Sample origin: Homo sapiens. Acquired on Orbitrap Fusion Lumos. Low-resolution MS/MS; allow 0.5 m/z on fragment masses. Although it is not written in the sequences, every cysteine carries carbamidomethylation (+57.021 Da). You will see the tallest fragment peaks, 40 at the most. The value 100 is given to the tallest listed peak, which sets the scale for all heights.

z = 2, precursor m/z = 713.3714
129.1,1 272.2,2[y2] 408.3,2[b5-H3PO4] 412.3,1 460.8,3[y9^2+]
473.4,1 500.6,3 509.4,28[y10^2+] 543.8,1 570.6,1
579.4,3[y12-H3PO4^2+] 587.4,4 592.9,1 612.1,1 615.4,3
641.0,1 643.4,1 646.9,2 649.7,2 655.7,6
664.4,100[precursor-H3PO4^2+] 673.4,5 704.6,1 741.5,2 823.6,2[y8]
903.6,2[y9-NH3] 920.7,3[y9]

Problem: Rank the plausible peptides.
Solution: {"GLAS[Phospho]PPPGGALRPR": "confident, 99%"}